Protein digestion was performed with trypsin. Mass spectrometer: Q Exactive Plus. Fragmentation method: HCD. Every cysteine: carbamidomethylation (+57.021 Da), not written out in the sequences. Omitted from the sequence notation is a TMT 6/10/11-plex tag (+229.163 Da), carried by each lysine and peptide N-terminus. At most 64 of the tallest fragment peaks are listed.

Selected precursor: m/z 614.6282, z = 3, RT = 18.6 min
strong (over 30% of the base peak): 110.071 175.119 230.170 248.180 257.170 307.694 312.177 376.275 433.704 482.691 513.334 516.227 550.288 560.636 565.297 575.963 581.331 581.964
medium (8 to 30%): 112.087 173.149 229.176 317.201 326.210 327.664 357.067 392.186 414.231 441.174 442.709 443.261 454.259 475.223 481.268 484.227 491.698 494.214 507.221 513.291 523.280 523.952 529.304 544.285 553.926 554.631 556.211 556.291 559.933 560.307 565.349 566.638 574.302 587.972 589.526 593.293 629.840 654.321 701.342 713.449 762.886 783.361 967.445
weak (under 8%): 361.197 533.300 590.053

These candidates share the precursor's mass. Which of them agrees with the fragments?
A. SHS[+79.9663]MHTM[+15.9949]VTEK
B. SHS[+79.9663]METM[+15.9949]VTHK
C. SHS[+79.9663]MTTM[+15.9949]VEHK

Select B (SHS[+79.9663]METM[+15.9949]VTHK). Matched b and y fragment ions: 3 for A, 10 for B and 5 for C.

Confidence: 98%
What each peak is: {"110.071": "imm(H)", "230.170": "cleaved tag", "257.170": "y2²⁺", "307.694": "y3²⁺", "317.201": "b1", "327.664": "b4-H3PO4²⁺", "376.275": "y1", "392.186": "b5-H3PO4²⁺", "441.174": "b5²⁺", "442.709": "b6-H3PO4²⁺", "454.259": "b2", "481.268": "y6²⁺", "482.691": "b6-H2O²⁺", "491.698": "b6²⁺", "513.334": "y2", "516.227": "b7-H3PO4²⁺", "523.280": "b3-H3PO4", "556.211": "b7-H2O²⁺", "581.964": "precursor-H3PO4³⁺", "593.293": "precursor-CH4SO³⁺", "654.321": "b4-H3PO4", "713.449": "y4", "783.361": "b5-H3PO4"}